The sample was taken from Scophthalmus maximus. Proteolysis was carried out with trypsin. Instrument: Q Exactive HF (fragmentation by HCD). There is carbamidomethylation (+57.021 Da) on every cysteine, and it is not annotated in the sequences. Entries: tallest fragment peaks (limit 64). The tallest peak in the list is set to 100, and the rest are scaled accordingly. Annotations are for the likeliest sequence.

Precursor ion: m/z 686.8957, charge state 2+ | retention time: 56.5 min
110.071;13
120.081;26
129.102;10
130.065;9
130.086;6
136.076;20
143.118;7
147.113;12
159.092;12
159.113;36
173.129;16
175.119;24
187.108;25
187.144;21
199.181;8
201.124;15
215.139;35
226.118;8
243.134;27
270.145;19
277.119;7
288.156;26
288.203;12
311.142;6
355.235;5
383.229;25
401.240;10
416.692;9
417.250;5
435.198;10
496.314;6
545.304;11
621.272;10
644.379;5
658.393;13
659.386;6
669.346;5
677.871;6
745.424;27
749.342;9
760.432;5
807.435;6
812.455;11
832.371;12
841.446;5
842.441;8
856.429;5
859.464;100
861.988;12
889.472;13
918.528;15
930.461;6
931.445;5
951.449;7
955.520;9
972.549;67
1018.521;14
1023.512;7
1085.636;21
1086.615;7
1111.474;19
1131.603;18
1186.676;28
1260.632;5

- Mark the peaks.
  {"175.119": "y1 +R", "288.203": "y2 +I", "417.250": "y3 +E", "545.304": "y4 +Q", "658.393": "y5 +L", "745.424": "y6 +S", "859.464": "y7 +N", "972.549": "y8 +L", "1085.636": "y9 +L", "1186.676": "y10 +T", "187.108": "b2 +SV", "288.156": "b3 +T", "401.240": "b4 +L", "842.441": "y7-NH3", "955.520": "y8-NH3", "270.145": "b3-H2O", "383.229": "b4-H2O", "496.314": "b5-H2O", "159.113": "a2", "173.129": "int. VT-CO", "187.144": "int. TL-CO", "201.124": "int. VT", "215.139": "int. TL", "243.134": "int. EI"}

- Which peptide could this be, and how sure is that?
    SVTLLNSLQEIR (confidence 99%)

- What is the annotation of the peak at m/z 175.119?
  You are looking at y1 at m/z 175.119, which corresponds to the last residue (R), charge 1+.

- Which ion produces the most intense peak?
  The peak at m/z 859.464 is assigned to y7, which represents the last 7 residues (NSLQEIR), charge 1+.

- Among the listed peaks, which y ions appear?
  y1, y2, y3, y4, y5, y6, y7, y8, y9 and y10.